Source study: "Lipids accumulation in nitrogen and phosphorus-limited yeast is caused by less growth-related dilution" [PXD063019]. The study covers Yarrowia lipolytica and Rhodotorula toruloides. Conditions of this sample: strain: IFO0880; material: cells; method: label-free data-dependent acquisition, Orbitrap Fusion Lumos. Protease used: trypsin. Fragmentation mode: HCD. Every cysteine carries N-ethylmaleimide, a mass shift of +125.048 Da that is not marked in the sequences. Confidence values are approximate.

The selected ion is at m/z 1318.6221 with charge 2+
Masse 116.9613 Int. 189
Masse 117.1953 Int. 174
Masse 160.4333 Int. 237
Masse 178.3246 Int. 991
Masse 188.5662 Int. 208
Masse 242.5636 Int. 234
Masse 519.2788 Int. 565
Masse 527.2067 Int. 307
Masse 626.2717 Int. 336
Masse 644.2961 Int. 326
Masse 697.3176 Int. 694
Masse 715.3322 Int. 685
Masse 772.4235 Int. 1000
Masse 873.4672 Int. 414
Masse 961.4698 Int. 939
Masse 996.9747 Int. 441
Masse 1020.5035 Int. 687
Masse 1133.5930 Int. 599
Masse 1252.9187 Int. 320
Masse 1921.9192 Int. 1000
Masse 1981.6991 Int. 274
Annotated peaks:
y5: 519.2788
y8: 772.4235
y9: 873.4672
y10: 1020.5035
y11: 1133.5930
y19: 1921.9192
y19++: 961.4698
y20++: 996.9747
b7: 644.2961
b8: 715.3322
b6-H2O: 527.2067
b7-H2O: 626.2717
b8-H2O: 697.3176
Best candidate: EETAGGVAPGEGADYVIM[Oxidation]TPGVGLDSK (good)
Molecular formula: C112H178N28O43S; Matched intensity: 75%; Bonds covered: 7 of 26; Precursor neutral mass: 2635.230 Da